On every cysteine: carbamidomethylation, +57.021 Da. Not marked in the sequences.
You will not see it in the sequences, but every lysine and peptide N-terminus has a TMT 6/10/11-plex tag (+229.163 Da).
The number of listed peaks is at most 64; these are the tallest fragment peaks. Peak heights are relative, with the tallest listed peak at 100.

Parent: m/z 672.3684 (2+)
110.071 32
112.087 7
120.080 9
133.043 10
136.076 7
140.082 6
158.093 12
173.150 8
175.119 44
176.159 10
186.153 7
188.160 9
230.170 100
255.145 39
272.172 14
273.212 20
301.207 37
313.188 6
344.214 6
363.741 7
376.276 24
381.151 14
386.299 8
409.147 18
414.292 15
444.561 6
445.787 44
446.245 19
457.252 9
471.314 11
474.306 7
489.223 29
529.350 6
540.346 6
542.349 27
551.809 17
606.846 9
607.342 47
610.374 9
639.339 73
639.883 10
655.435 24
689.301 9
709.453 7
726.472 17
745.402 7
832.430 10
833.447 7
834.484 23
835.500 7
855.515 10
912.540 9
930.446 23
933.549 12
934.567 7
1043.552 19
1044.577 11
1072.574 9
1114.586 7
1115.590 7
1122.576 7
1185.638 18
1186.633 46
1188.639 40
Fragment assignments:
* 230.170 = intact tag
* 175.119 = y1
* 255.145 = y2-17
* 301.207 = b1
* 489.223 = y4
* 542.349 = b4
* 655.435 = b5
* 930.446 = y9
* 273.212 = a1
* 726.472 = b6
* 414.292 = b2
* 272.172 = y2
* 158.093 = y1-17
* 471.314 = b3
* 1044.577 = a9
* 133.043 = immonium C(cam)
* 855.515 = b7
* 912.540 = b8
* 1072.574 = b9
* 689.301 = y6
* 386.299 = a2
* 112.087 = immonium R-17
* 313.188 = int GALA
Best match: ALGALAEGCPR
Reliability: very strong, 99%
Not ruled out: none
Modified residues: only the fixed ones
Precursor mass error: -0.6 ppm
Explained intensity: 43%
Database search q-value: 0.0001
From protein: F-box/LRR-repeat protein 15 (Fbxl15, D4ABB4)
Protein positions: 131-141
Neutral mass: 1342.722 Da
Residues whose order the peaks leave open: none

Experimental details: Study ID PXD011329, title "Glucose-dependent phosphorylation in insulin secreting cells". The sample comes from Rattus norvegicus. The sample: strain: INS-1E; material: cell lysate; medium: Krebs-Ringer bicarbonate HEPES buffer; multiplexed conditions: high glucose 16.7 mM and low glucose 2.5 mM at 5, 30 and 60 min. enzyme=trypsin. Tandem mass spectra were obtained on LTQ Orbitrap Elite.